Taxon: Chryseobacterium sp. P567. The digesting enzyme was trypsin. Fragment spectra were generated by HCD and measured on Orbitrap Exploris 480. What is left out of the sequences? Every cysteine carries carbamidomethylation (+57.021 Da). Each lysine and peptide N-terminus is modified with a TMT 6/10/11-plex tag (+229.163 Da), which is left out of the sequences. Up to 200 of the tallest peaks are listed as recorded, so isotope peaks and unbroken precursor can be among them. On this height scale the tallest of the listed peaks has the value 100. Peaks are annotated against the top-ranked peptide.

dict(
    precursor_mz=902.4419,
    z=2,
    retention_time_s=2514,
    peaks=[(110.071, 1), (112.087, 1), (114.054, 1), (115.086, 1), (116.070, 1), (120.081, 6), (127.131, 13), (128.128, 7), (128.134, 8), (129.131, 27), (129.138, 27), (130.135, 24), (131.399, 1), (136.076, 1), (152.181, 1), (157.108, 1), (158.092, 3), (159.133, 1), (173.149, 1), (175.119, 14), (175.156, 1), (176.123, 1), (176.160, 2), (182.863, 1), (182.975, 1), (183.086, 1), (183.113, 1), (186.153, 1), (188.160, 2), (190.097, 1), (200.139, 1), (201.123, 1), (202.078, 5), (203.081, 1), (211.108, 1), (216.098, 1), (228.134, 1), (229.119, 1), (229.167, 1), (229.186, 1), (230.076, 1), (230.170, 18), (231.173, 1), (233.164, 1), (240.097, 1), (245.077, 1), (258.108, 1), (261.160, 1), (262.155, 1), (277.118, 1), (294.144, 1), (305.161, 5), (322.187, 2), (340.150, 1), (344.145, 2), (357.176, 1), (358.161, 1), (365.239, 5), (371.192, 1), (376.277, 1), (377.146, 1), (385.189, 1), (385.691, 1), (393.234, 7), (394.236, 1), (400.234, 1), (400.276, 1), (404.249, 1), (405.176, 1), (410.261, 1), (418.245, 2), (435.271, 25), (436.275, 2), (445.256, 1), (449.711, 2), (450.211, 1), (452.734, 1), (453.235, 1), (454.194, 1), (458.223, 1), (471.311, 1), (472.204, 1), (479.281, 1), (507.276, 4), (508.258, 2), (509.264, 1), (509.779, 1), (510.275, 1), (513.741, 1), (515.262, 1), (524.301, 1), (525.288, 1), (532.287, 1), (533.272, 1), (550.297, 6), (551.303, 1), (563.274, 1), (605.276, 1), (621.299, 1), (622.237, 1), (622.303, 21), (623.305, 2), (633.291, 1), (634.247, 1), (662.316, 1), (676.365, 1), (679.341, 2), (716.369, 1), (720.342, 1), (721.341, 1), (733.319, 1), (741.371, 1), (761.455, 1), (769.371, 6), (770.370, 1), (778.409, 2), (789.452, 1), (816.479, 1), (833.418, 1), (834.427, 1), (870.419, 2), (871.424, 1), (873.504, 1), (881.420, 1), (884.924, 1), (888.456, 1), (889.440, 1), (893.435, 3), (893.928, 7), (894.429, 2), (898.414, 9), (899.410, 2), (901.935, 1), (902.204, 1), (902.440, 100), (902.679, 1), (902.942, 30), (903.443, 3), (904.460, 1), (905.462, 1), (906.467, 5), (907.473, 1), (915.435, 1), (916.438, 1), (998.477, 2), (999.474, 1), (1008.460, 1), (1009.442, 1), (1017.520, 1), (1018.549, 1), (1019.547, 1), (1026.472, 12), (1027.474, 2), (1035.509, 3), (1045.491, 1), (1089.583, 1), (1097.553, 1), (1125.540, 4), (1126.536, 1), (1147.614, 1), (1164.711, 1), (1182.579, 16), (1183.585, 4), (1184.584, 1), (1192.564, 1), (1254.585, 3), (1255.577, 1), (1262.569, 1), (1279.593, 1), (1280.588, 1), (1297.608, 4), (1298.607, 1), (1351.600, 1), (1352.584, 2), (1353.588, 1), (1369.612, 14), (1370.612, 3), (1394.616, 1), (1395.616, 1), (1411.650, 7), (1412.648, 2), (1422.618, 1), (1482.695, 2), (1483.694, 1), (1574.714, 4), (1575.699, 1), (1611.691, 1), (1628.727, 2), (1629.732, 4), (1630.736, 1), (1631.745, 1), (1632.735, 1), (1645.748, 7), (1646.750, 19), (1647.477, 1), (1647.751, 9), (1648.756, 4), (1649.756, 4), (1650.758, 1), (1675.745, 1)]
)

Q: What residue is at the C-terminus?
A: Arginine (R).

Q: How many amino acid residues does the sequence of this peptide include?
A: 12 residues long.

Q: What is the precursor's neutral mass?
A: 1802.869 Da [(m/z − 1.00728) × 2].

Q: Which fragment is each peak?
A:
- R-NH3 immonium, 112.087
- F immonium, 120.081
- reporter, 127.131
- reporter, 128.128
- reporter, 128.134
- reporter, 129.131
- reporter, 129.138
- reporter, 130.135
- Y immonium, 136.076
- y1-H2O+, 157.108
- y1-NH3+, 158.092
- y1+, 175.119
- y1+ isotope, 176.123
- QV-CO internal, 200.139
- VE-CO internal, 201.123
- VE-H2O internal, 211.108
- QV internal, 228.134
- VE internal, 229.119
- ND internal, 230.076
- tag ion, 230.170
- tag ion isotope, 231.173
- LF-CO internal, 233.164
- EQ-H2O internal, 240.097
- ED internal, 245.077
- EQ internal, 258.108
- LF internal, 261.160
- FE internal, 277.118
- y2-NH3+, 305.161
- y2+, 322.187
- EDL-H2O internal, 340.150
- VED internal, 344.145
- EQV internal, 357.176
- EDL internal, 358.161
- a1+, 365.239
- NDF internal, 377.146
- b1+, 393.234
- b1+ isotope, 394.236
- FEQ internal, 405.176
- y3-NH3+, 418.245
- y3+, 435.271
- y3+ isotope, 436.275
- QVED internal, 472.204
- a2+, 479.281
- b2+, 507.276
- y4-H2O+, 532.287
- y4-NH3+, 533.272
- y4+, 550.297
- y4+ isotope, 551.303
- b3-NH3+, 605.276
- b3+, 622.303
- b3+ isotope, 623.305
- y5-NH3+, 662.316
- y5+, 679.341
- b4+, 769.371
- b4+ isotope, 770.370
- y6+, 778.409
- a5+, 870.419
- a5+ isotope, 871.424
- y7-H2O+, 888.456
- y7-NH3+, 889.440
- prec-H2O++, 893.435
- prec-NH3++, 893.928
- prec-NH3++ isotope, 894.429
- b5+, 898.414
- b5+ isotope, 899.410
- prec++, 902.440
- prec++ isotope, 902.942
- prec++ 2nd isotope, 903.443
- y7+, 906.467
- y7+ isotope, 907.473
- a6+, 998.477
- a6+ isotope, 999.474
- b6-H2O+, 1008.460
- b6-NH3+, 1009.442
- b6+, 1026.472
- b6+ isotope, 1027.474
- y8+, 1035.509
- a7+, 1097.553
- b7+, 1125.540
- b7+ isotope, 1126.536
- y9+, 1182.579
- y9+ isotope, 1183.585
- y9+ 2nd isotope, 1184.584
- b8+, 1254.585
- y10-H2O+, 1279.593
- y10-NH3+, 1280.588
- y10+, 1297.608
- y10+ isotope, 1298.607
- b9-H2O+, 1351.600
- b9-NH3+, 1352.584
- b9-NH3+ isotope, 1353.588
- b9+, 1369.612
- b9+ isotope, 1370.612
- y11-NH3+, 1394.616
- y11-NH3+ isotope, 1395.616
- y11+, 1411.650
- y11+ isotope, 1412.648
- b10+, 1482.695
- b10+ isotope, 1483.694

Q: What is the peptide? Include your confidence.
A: YNDFEQVEDLFR [secure]

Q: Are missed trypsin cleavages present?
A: No.

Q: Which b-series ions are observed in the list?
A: b1, b2, b3, b4, b5, b6, b7, b8, b9 and b10.